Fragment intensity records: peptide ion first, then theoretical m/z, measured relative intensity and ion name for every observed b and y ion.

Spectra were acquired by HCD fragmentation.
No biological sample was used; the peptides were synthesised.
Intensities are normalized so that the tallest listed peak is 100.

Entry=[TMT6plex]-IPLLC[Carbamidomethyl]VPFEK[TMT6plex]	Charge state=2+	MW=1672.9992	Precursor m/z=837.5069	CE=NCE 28
MZ	Abund	Annotation
343.254	100	b1
376.276	10	y1
505.318	3	y2
553.391	4	b3
652.387	1	y3
666.383	16	y9^2+
666.475	5	b4
749.440	43	y4
826.506	6	b5
848.508	6	y5
925.574	9	b6
1008.539	7	y6
1121.623	3	y7
1234.707	1	y8
1298.738	2	b9
1331.760	43	y9

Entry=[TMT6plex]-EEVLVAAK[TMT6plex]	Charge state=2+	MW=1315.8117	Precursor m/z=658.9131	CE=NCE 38
MZ	Abund	Annotation
359.213	51	b1
376.276	61	y1
447.313	51	y2
488.255	100	b2
518.350	97	y3
617.418	62	y4
700.408	96	b4
730.502	47	y5
799.476	61	b5
829.571	20	y6
870.513	34	b6
941.551	18	b7
958.613	20	y7

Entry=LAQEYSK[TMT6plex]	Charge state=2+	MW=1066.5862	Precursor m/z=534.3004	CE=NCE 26
MZ	Abund	Annotation
185.128	17	b2
313.187	28	b3
376.276	27	y1
442.230	46	b4
463.308	100	y2
477.758	8	y6^2+
605.293	7	b5
626.371	84	y3
755.414	69	y4
883.472	8	y5

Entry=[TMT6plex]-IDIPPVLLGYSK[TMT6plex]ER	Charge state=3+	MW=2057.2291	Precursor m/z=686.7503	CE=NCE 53
MZ	Abund	Annotation
175.119	11	y1
304.162	3	y2
343.254	10	b1
458.281	100	b2
571.365	46	b3
668.418	2	b4
864.539	1	b6
968.536	2	y6
1081.620	1	y7

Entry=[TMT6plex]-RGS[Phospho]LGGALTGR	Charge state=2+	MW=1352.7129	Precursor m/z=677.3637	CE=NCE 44
MZ	Abund	Annotation
175.119	100	y1
232.140	18	y2
333.188	16	y3
386.271	28	b1
390.702	3	b5^2+
419.213	6	b6^2+
443.293	9	b2
446.272	8	y4
454.731	4	b7^2+
517.309	4	y5
574.331	7	y6
631.352	17	y7
744.436	17	y8

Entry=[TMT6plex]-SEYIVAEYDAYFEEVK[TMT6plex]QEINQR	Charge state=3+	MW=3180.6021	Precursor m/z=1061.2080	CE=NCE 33
MZ	Abund	Annotation
175.119	12	y1
317.202	11	b1
417.220	10	y3
446.245	49	b2
530.305	29	y4
609.308	69	b3
622.370	34	y8^2+
686.891	27	y9^2+
722.392	100	b4
787.406	11	y6
821.461	77	b5
892.498	44	b6
906.478	13	y12^2+
941.997	77	y13^2+
1021.540	55	b7
1081.042	11	y15^2+
1144.664	13	y7
1299.631	28	b9
1370.668	10	b10
1501.817	11	y10
1504.252	13	b21^2+

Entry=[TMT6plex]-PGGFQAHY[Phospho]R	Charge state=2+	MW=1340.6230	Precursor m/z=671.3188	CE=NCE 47
MZ	Abund	Annotation
175.119	100	y1
384.244	10	b2
418.149	23	y2
441.266	31	b3
555.208	13	y3
588.334	34	b4
626.245	16	y4
716.393	56	b5
787.430	32	b6
1015.415	7	y8
1167.519	8	b8

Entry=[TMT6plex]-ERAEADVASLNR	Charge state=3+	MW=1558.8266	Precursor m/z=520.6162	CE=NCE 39
MZ	Abund	Annotation
175.119	36	y1
258.161	15	b2^2+
289.162	5	y2
293.679	3	b3^2+
358.200	20	b4^2+
359.213	4	b1
393.719	4	b5^2+
402.246	9	y3
451.232	100	b6^2+
489.278	17	y4
500.767	14	b7^2+
536.285	17	b8^2+
560.315	22	y5
579.801	17	b9^2+
601.318	2	y11^2+
636.343	2	b10^2+
659.383	16	y6
693.365	4	b11^2+
774.410	4	y7
845.448	4	y8
901.458	2	b6
974.490	1	y9
1045.527	2	y10

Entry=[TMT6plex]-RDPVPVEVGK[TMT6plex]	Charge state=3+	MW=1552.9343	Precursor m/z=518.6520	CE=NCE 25
MZ	Abund	Annotation
251.153	47	b2^2+
266.686	6	y3^2+
349.213	41	b4^2+
376.276	12	y1
397.740	29	b5^2+
429.268	65	y6^2+
433.297	82	y2
447.274	41	b6^2+
501.298	24	b2
511.795	100	b7^2+
527.329	12	y8^2+
532.366	53	y3
561.329	53	b8^2+
589.840	6	b9^2+
661.408	47	y4
697.419	35	b4
760.477	12	y5
857.529	35	y6
1022.583	6	b7
1053.651	24	y8